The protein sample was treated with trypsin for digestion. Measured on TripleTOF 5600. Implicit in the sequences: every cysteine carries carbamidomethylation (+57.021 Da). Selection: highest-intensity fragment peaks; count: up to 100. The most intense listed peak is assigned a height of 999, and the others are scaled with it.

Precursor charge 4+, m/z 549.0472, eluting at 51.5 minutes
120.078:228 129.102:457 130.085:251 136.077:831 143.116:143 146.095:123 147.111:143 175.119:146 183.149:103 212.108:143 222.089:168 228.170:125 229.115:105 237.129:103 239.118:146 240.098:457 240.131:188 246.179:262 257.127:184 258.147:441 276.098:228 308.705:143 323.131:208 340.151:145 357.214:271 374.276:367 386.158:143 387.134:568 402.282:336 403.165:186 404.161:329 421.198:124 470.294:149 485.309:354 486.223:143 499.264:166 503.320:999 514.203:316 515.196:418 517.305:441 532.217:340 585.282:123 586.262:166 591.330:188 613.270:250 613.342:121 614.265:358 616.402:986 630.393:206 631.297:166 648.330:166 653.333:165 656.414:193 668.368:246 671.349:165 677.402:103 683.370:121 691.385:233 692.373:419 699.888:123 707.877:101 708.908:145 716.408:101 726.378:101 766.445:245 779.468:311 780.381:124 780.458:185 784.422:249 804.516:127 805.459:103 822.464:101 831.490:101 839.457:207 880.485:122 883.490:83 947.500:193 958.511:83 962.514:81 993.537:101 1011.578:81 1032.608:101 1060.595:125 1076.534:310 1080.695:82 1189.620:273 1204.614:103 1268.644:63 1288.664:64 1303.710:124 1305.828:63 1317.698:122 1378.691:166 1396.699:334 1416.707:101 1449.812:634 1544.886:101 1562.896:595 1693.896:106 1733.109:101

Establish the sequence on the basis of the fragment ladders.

Neutral mass 2192.160 Da (precursor m/z 549.0472, 4+).

Take water plus a proton (19.018) as the start and read the y series from the C-terminus:
y1 147.111: +128.093 = K
y2 246.179: +99.068 = V
y3 374.276: +128.097 = K
y4 503.320: +129.044 = E
y5 616.402: +113.082 = L/I
y6 779.468: +163.066 = Y
y? 1449.812: +670.344 = an unassigned stretch
y? 1562.896: +113.084 = L/I
From the final y ion to the full peptide (MH+): 630.27 = an unassigned stretch

b ladder (N-terminus first), start = proton (1.007):
b2 257.127: +256.120 = a mass that would fit Q + Q
b3 404.161: +147.034 = M(+15.99)
b4 532.217: +128.056 = Q
b5 631.297: +99.080 = V

Combined: <gap 256.120>M[Oxidation]QVL<gap 670.344>YLEKVK. These steps give only the mass of each gap. I and L are not distinguished.

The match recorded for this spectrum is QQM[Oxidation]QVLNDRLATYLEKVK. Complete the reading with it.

Gap 256.120 -> QQ (256.117)
Gap 670.344 -> NDRLAT (670.340)
Calculated mass 2192.162 Da; observed 2192.160 Da.

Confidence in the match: 99%
Annotated peaks: y4 = 503.32 | y5 = 616.40 | imm. Y = 136.08 | y12 = 1449.81 | y13 = 1562.90 | b3-NH3 = 387.13 | y1-H2O = 129.10 | b2-NH3 = 240.10 | internal EK = 258.15 | b4-NH3 = 515.20 | y3 = 374.28 | b5-NH3 = 614.27 | y4-H2O = 485.31 | b4 = 532.22 | b12-H2O = 1396.70 | b3 = 404.16 | b4-H2O = 514.20 | y6 = 779.47 | internal EKV = 357.21 | y2 = 246.18 | y1-NH3 = 130.09 | b5-H2O = 613.27 | b2 = 257.13 | b5 = 631.30 | internal LNDR = 499.26 | b11-H2O²⁺ = 648.33 | internal LEKV = 470.29 | b2-H2O = 239.12 | y1 = 147.11 | y5²⁺ = 308.71 | y2-H2O = 228.17 | b13-H2O²⁺ = 780.38 | y12-H2O²⁺ = 716.41 | y14²⁺ = 831.49 | y13-H2O = 1544.89